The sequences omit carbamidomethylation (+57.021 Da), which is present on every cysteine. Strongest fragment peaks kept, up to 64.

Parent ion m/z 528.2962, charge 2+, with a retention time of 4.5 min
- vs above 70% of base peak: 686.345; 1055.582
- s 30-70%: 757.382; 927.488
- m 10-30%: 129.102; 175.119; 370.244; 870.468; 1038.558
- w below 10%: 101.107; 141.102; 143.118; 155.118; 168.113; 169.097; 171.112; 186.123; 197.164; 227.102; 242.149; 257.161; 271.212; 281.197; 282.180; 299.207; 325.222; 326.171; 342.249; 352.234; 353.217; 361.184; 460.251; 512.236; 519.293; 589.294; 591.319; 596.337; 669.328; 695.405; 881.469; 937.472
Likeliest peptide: KGLAPEVADR
Match probability: 0.99
Other contenders: none found
Mods: none
Matched intensity: 89%
Bonds covered: 8 of 9
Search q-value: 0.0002
Order not shown by the fragments: A8-D9
Explained peaks: 101.107 a1, 143.118 int GL-CO, 168.113 b2-H2O, 169.097 b2-NH3, 171.112 int GL, 175.119 y1, 186.123 b2, 227.102 int PE, 242.149 int GLA, 271.212 a3, 281.197 b3-H2O, 282.180 b3-NH3, 299.207 b3, 326.171 int PEV, 342.249 a4, 352.234 b4-H2O, 353.217 b4-NH3, 361.184 y3, 370.244 b4, 460.251 y4, 512.236 int PEVAD, 519.293 parent-H2O++, 589.294 y5, 596.337 b6, 686.345 y6, 695.405 b7, 757.382 y7, 870.468 y8, 881.469 b9, 927.488 y9, 1055.582 parent

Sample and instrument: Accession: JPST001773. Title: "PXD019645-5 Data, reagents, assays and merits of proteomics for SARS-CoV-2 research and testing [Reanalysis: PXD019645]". Proteins were subjected to digestion with trypsin. Instrument = Orbitrap Fusion Lumos.